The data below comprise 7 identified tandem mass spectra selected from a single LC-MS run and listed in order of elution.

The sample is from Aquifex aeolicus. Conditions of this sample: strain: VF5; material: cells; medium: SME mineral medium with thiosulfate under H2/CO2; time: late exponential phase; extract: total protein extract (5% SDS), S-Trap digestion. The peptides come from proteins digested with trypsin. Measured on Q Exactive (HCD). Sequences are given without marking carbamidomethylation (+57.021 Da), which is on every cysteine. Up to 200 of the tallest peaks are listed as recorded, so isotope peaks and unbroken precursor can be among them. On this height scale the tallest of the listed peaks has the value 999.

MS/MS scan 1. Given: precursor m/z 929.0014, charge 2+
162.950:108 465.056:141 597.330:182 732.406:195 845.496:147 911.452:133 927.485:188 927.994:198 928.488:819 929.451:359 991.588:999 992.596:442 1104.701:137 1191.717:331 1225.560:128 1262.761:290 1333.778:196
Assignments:
* 597.330 = y5
* 991.588 = y9
* 1191.717 = y11 +SI
* 1262.761 = y12 +A
* 1333.778 = y13 +A
* 992.596 = y9 iso1
Suggested sequence: YGNTSAASIPIALHEAIK via the M+1 peak (90%)
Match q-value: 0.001

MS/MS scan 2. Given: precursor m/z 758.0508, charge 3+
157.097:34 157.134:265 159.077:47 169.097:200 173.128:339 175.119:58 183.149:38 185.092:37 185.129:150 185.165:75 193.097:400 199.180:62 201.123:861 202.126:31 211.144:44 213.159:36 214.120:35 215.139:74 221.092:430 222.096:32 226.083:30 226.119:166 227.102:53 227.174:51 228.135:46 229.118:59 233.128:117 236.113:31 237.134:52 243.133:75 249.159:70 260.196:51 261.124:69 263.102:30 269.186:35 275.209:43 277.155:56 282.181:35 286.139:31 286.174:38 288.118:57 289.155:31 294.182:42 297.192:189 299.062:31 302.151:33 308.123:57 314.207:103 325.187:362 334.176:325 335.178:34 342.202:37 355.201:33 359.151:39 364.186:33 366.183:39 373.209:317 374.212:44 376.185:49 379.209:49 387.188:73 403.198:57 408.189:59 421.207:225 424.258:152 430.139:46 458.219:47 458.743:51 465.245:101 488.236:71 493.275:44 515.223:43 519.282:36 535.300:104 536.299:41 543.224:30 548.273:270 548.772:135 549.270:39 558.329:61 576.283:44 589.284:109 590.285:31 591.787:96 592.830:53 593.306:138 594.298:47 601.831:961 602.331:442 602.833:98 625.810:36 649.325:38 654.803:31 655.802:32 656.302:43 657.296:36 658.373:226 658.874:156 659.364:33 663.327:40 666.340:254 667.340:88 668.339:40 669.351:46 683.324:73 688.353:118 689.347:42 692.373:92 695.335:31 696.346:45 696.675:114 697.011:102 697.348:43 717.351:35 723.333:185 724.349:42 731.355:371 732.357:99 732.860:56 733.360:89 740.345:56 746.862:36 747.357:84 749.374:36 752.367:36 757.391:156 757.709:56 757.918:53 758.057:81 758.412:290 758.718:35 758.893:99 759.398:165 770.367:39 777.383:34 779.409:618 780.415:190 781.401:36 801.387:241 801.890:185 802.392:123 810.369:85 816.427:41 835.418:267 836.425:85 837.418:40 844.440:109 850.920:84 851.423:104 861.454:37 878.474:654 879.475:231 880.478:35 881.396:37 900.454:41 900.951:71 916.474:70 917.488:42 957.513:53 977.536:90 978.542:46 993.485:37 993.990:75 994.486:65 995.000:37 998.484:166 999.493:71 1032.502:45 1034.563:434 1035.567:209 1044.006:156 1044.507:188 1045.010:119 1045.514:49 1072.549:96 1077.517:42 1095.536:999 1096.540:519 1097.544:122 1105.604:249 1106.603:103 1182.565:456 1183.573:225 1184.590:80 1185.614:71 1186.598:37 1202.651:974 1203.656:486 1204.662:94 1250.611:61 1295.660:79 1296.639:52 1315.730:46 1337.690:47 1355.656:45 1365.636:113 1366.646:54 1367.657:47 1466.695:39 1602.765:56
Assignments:
* 175.119 = y1 +R
* 379.209 = y3 +FG
* 535.300 = y5 +GV
* 666.340 = y6 +M
* 916.474 = y8 +HI
* 458.743 = y8²⁺
* 1250.611 = y11 +NGY
* 625.810 = y11²⁺
* 1365.636 = y12 +D
* 683.324 = y12²⁺
* 801.387 = y14²⁺ +HV
* 850.920 = y15²⁺ +V
* 900.454 = y16²⁺ +V
* 993.485 = y18²⁺ +GE
* 1044.006 = y19²⁺ +T
* 696.346 = y19³⁺
* 185.129 = b2 +AI
* 286.174 = b3 +T
* 1355.656 = b13
* 746.862 = b14²⁺ +H
* 724.349 = y13-NH3²⁺
* 325.187 = b4-H2O
* 157.134 = a2
* 536.299 = y5 iso1
* 667.340 = y6 iso1
* 668.339 = y6 iso2
* 696.675 = y19³⁺ iso1
* 697.011 = y19³⁺ iso2
* 697.348 = y19³⁺ iso3
* 747.357 = b14²⁺ iso1
* 801.890 = y14²⁺ iso1
* 802.392 = y14²⁺ iso2
* 851.423 = y15²⁺ iso1
* 900.951 = y16²⁺ iso1
* 993.990 = y18²⁺ iso1
* 994.486 = y18²⁺ iso2
* 1044.507 = y19²⁺ iso1
* 1045.010 = y19²⁺ iso2
* 1045.514 = y19²⁺ iso3
* 1366.646 = y12 iso1
* 1367.657 = y12 iso2
Suggested sequence: AITGEVVHVDNGYHIMGVFGR via the M+1 peak (98%)
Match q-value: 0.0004

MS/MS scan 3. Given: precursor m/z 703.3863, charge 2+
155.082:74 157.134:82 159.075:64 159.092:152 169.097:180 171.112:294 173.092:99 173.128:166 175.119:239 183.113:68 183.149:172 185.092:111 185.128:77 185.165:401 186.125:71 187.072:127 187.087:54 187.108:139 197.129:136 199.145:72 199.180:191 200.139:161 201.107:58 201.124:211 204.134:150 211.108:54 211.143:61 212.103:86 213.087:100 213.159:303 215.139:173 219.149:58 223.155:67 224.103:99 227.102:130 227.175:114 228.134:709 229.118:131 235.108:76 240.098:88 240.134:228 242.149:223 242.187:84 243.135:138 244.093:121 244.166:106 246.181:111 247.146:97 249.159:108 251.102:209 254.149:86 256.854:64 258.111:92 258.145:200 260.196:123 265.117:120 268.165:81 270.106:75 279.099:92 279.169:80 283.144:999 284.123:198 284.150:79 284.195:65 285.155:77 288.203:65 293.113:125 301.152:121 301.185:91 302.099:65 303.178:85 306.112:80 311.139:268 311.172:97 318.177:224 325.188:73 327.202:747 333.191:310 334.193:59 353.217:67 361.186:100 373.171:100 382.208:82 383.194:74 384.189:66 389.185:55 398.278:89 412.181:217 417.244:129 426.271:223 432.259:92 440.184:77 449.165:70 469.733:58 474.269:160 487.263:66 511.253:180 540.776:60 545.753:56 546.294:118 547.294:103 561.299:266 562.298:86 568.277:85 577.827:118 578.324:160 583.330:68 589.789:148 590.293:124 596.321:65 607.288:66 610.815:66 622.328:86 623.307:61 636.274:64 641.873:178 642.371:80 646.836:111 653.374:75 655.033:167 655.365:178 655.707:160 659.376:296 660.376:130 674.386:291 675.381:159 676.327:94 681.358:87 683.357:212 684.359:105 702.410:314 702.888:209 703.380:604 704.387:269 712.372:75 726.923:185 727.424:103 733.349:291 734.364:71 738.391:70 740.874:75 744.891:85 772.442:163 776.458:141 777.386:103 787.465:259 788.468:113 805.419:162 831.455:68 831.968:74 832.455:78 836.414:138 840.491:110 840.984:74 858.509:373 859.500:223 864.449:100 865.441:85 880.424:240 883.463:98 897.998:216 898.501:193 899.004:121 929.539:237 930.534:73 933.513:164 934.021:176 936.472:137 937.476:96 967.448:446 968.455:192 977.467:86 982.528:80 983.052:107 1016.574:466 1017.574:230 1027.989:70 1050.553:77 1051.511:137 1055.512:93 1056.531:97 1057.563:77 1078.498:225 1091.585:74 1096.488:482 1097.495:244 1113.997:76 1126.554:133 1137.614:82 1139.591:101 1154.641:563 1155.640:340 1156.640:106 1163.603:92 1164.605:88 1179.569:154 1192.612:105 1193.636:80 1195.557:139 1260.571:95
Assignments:
* 175.119 = y1 +R
* 361.186 = y3 +GE
* 474.269 = y4 +L
* 561.299 = y5 +S
* 674.386 = y6 +L
* 787.465 = y7 +I
* 858.509 = y8 +A
* 929.539 = y9 +A
* 1016.574 = y10 +S
* 1163.603 = y11 +M(ox)
* 171.112 = b2 +VA
* 242.149 = b3 +A
* 389.185 = b4 +M(ox)
* 840.491 = y8-H2O
* 325.188 = b4-CH4SO
* 562.298 = y5 iso1
* 788.468 = y7 iso1
* 930.534 = y9 iso1
* 1017.574 = y10 iso1
* 1164.605 = y11 iso1
Suggested sequence: VAAM(ox)SAAILSLGER via the M+1 peak (90%)
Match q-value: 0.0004

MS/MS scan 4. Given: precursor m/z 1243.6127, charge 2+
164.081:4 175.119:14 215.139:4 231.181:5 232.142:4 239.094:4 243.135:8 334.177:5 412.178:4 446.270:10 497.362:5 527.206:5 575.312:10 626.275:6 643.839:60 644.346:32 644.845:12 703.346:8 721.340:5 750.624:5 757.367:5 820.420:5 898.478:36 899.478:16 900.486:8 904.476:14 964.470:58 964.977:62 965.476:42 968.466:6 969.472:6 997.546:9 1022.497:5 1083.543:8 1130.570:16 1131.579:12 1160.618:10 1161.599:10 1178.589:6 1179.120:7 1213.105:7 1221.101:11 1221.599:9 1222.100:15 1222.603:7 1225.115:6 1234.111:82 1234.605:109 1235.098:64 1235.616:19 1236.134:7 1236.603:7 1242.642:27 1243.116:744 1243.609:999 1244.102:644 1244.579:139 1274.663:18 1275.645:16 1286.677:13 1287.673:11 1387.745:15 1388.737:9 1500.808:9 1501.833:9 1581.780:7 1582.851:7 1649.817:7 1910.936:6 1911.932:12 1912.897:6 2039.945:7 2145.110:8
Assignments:
* 175.119 = y1 +R
* 232.142 = y2 +G
* 446.270 = y4 +TL
* 575.312 = y5 +E
* 904.476 = y8 +SLE
* 1130.570 = y10 +PE
* 1286.677 = y11 +R
* 643.839 = y11²⁺
* 964.470 = y16²⁺
* 1178.589 = y20²⁺
* 243.135 = b2 +EI
* 721.340 = b6
* 820.420 = b7 +V
* 1910.936 = b16
* 2039.945 = b17 +E
* 215.139 = a2
* 1234.111 = prec-H2O²⁺
* 1243.116 = prec²⁺
* 644.346 = y11²⁺ iso1
* 644.845 = y11²⁺ iso2
* 964.977 = y16²⁺ iso1
* 965.476 = y16²⁺ iso2
* 1131.579 = y10 iso1
* 1234.605 = prec-H2O²⁺ iso1
* 1235.098 = prec-H2O²⁺ iso2
* 1243.609 = prec²⁺ iso1
* 1244.102 = prec²⁺ iso2
* 1287.673 = y11 iso1
* 1911.932 = b16 iso1
Suggested sequence: EILSDYVYTDRPESLEETLGR via the M+1 peak (99%)
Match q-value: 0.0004

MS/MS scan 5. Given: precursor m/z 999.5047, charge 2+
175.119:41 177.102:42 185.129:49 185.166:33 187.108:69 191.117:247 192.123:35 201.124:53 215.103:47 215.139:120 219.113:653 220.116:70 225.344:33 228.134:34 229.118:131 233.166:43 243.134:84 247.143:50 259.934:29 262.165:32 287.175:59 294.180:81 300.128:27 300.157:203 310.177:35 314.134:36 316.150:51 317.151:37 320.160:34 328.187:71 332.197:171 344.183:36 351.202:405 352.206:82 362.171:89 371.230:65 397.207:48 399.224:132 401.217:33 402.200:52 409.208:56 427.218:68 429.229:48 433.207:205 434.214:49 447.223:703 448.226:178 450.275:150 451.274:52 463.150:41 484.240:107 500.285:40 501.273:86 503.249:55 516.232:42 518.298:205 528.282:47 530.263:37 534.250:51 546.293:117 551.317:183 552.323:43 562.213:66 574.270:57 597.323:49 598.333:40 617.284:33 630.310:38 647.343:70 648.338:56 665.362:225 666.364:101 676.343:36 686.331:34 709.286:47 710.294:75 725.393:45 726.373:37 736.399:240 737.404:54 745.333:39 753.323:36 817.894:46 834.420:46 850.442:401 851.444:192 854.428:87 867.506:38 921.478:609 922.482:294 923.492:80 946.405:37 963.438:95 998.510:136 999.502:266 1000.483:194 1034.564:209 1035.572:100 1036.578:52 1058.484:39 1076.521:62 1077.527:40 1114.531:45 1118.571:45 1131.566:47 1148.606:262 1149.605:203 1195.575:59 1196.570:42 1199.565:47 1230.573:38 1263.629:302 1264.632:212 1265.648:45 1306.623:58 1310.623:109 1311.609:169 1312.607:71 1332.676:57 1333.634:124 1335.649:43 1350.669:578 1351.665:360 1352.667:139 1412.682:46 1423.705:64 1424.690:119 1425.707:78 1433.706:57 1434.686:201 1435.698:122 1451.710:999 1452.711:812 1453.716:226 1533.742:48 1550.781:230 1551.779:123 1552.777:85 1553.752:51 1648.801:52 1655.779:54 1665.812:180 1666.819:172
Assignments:
* 294.180 = y2 +FK
* 351.202 = y3 +G
* 450.275 = y4 +V
* 551.317 = y5 +T
* 665.362 = y6 +N
* 736.399 = y7 +A
* 850.442 = y8 +N
* 921.478 = y9 +A
* 1034.564 = y10 +L
* 1148.606 = y11 +N
* 1263.629 = y12 +D
* 1350.669 = y13 +S
* 1451.710 = y14 +T
* 1550.781 = y15 +V
* 1665.812 = y16 +D
* 219.113 = b2 +FA
* 332.197 = b3 +L
* 447.223 = b4 +D
* 546.293 = b5 +V
* 647.343 = b6 +T
* 963.438 = b9 +SDN
* 1076.521 = b10 +L
* 648.338 = y6-NH3
* 1333.634 = y13-NH3
* 1433.706 = y14-H2O
* 1434.686 = y14-NH3
* 1533.742 = y15-NH3
* 528.282 = b5-H2O
* 191.117 = a2
* 518.298 = a5
* 185.129 = internal AL
* 187.108 = internal DV-CO
* 201.124 = internal VT
* 215.103 = internal DV
* 228.134 = internal NL
* 229.118 = internal LD
* 300.128 = internal NAN
* 300.157 = internal ALD
* 316.150 = internal DVT
* 328.187 = internal LDV
* 399.224 = internal ALDV
* 192.123 = a2 iso1
* 220.116 = b2 iso1
* 352.206 = y3 iso1
* 448.226 = b4 iso1
* 552.323 = y5 iso1
* 666.364 = y6 iso1
* 737.404 = y7 iso1
* 851.444 = y8 iso1
* 922.482 = y9 iso1
* 923.492 = y9 iso2
* 1035.572 = y10 iso1
* 1036.578 = y10 iso2
* 1077.527 = b10 iso1
* 1149.605 = y11 iso1
* 1264.632 = y12 iso1
* 1351.665 = y13 iso1
* 1352.667 = y13 iso2
* 1435.698 = y14-NH3 iso1
* 1452.711 = y14 iso1
* 1453.716 = y14 iso2
* 1551.779 = y15 iso1
* 1552.777 = y15 iso2
* 1666.819 = y16 iso1
Suggested sequence: FALDVTSDNLANANTVGFK via the M+1 peak (99%)
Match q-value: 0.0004

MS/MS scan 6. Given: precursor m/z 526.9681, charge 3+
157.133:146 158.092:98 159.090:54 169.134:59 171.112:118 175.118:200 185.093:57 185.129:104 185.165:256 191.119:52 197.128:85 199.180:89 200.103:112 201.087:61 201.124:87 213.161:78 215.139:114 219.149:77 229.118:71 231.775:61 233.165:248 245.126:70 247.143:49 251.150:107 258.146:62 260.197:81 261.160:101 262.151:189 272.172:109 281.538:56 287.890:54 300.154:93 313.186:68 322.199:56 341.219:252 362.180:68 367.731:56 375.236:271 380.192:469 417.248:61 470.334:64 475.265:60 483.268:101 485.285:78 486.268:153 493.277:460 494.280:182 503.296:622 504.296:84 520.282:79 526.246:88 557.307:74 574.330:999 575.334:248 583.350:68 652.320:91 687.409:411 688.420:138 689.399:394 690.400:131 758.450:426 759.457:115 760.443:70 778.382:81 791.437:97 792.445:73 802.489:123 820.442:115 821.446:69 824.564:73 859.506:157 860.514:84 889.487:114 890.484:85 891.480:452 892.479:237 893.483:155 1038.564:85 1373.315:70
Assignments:
* 175.118 = y1 +R
* 262.151 = y2 +S
* 375.236 = y3 +L
* 503.296 = y4 +Q
* 574.330 = y5 +A
* 687.409 = y6 +L
* 758.450 = y7 +A
* 889.487 = y8 +M
* 380.192 = b3 +ELH
* 493.277 = b4 +I
* 247.143 = b4²⁺
* 689.399 = b6 +PV
* 820.442 = b7 +M
* 891.480 = b8 +A
* 158.092 = y1-NH3
* 245.126 = y2-NH3
* 485.285 = y4-H2O
* 486.268 = y4-NH3
* 557.307 = y5-NH3
* 362.180 = b3-H2O
* 475.265 = b4-H2O
* 215.139 = a2
* 792.445 = a7
* 157.133 = internal AL-CO
* 169.134 = internal PV-CO
* 185.129 = internal AL
* 197.128 = internal PV
* 200.103 = internal AQ
* 201.124 = internal LS
* 251.150 = internal LH
* 313.186 = internal LAQ
* 494.280 = b4 iso1
* 504.296 = y4 iso1
* 575.334 = y5 iso1
* 690.400 = b6 iso1
* 759.457 = y7 iso1
* 821.446 = b7 iso1
* 890.484 = y8 iso1
* 892.479 = b8 iso1
* 893.483 = b8 iso2
Suggested sequence: ELHIPVMALAQLSR via the M+1 peak (99%)
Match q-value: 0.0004

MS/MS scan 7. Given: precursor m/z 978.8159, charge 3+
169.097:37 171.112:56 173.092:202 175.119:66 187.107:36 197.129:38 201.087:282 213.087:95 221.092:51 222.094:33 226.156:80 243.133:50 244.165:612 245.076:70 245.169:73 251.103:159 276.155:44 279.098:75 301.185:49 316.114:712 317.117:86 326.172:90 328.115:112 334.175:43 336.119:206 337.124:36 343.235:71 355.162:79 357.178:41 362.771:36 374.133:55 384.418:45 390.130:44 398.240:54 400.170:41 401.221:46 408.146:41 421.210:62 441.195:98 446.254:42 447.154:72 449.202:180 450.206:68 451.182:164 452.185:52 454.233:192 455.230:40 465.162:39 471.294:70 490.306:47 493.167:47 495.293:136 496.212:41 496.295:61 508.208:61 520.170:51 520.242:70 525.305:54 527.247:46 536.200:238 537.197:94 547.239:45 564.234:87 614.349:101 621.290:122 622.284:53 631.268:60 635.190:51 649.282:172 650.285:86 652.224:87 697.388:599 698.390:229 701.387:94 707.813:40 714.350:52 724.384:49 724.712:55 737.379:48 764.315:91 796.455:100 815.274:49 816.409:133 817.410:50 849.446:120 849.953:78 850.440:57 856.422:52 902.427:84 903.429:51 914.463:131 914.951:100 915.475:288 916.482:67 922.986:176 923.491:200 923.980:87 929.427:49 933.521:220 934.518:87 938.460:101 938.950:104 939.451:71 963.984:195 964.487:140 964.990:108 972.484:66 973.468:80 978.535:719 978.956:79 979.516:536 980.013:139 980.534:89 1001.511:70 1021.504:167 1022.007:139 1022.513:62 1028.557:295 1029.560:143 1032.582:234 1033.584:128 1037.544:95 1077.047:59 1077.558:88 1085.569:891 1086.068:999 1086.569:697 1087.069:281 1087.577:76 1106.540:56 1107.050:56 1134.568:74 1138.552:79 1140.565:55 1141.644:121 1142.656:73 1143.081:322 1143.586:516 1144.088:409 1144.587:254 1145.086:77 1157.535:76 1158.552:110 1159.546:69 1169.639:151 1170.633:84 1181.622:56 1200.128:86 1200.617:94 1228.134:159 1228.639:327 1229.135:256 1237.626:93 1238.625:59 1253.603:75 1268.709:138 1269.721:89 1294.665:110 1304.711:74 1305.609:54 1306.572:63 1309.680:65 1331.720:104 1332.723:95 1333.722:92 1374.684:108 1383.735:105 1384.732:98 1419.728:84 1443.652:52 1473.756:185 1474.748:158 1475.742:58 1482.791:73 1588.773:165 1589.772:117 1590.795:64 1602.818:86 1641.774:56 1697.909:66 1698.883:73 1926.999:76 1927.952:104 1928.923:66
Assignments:
* 244.165 = y2 +PK
* 343.235 = y3 +V
* 471.294 = y5 +GA
* 697.388 = y7 +PE
* 796.455 = y8 +V
* 933.521 = y9 +H
* 1032.582 = y10 +V
* 1169.639 = y11 +H
* 1268.709 = y12 +V
* 1383.735 = y13 +D
* 1697.909 = y16 +SQV
* 849.446 = y16²⁺
* 922.986 = y17²⁺ +F
* 1085.569 = y20²⁺ +PDI
* 1143.081 = y21²⁺ +D
* 1228.134 = y23²⁺ +GI
* 201.087 = b2 +AE
* 316.114 = b3 +D
* 536.200 = b5 +YG
* 649.282 = b6 +I
* 764.315 = b7 +D
* 226.156 = y2-H2O
* 1077.047 = y20-NH3²⁺
* 1134.568 = y21-NH3²⁺
* 631.268 = b6-H2O
* 1158.552 = b21-H2O²⁺
* 173.092 = a2
* 621.290 = a6
* 972.484 = prec-H2O³⁺
* 171.112 = internal GI
* 197.129 = internal VP
* 213.087 = internal DP
* 221.092 = internal YG
* 245.076 = internal ED
* 251.103 = internal DY-CO
* 279.098 = internal DY
* 326.172 = internal IDP
* 328.115 = internal DPD
* 334.175 = internal YGI
* 336.119 = internal DYG
* 355.162 = internal PEGA
* 357.178 = internal EGAV
* 441.195 = internal IDPD
* 449.202 = internal DYGI
* 454.233 = internal PEGAV
* 465.162 = internal EDYG
* 245.169 = y2 iso1
* 317.117 = b3 iso1
* 337.124 = internal DYG iso1
* 450.206 = internal DYGI iso1
* 650.285 = b6 iso1
* 698.390 = y7 iso1
* 849.953 = y16²⁺ iso1
* 923.491 = y17²⁺ iso1
* 934.518 = y9 iso1
* 1033.584 = y10 iso1
* 1077.558 = y20-NH3²⁺ iso1
* 1086.068 = y20²⁺ iso1
* 1086.569 = y20²⁺ iso2
* 1087.069 = y20²⁺ iso3
* 1143.586 = y21²⁺ iso1
* 1144.088 = y21²⁺ iso2
* 1144.587 = y21²⁺ iso3
* 1170.633 = y11 iso1
* 1228.639 = y23²⁺ iso1
* 1229.135 = y23²⁺ iso2
* 1269.721 = y12 iso1
* 1384.732 = y13 iso1
Suggested sequence: AEDYGIDPDIFSQVDVHVHVPEGAVPK via the M+1 peak (99%)
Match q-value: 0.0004